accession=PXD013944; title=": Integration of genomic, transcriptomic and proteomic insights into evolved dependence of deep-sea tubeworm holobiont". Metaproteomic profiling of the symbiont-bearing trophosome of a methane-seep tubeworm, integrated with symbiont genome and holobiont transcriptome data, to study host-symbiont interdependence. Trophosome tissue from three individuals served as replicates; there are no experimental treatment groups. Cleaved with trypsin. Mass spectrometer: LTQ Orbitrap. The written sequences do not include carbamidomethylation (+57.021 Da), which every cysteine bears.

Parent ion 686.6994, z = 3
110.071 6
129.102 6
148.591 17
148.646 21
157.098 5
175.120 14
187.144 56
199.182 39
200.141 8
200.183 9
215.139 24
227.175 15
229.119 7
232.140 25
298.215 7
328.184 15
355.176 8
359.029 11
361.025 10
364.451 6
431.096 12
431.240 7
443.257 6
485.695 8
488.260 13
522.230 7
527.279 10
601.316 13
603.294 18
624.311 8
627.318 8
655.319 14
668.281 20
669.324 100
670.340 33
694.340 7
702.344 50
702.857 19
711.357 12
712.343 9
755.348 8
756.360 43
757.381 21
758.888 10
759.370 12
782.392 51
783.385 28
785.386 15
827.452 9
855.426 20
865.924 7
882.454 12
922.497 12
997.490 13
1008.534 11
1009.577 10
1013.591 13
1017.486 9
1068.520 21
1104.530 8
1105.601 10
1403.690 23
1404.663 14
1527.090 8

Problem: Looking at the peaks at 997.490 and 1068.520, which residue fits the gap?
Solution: The distance between the peaks is 71.030, which fits the residue mass of alanine (A), 71.037.

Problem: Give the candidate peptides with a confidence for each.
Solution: TLLDVIPTHADQVQGTHGR
Match confidence: 0.99
Other possibilities: none found

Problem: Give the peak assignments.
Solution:
175.120 → y1
232.140 → y2
527.279 → y5
655.319 → y6
882.454 → y8
997.490 → y9
1068.520 → y10
603.294 → y11++
1403.690 → y13
702.344 → y13++
758.888 → y14++
865.924 → y16++
215.139 → b2
443.257 → b4
187.144 → a2
522.230 → int(PTHAD)
110.071 → Imm-H

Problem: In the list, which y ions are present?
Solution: y1, y2, y5, y6, y8, y9, y10, y11, y13, y14 and y16.

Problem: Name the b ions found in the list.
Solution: b2 and b4.

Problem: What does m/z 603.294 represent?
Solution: m/z 603.294 is identified as y11++, representing the last 11 residues (HADQVQGTHGR), charge 2+.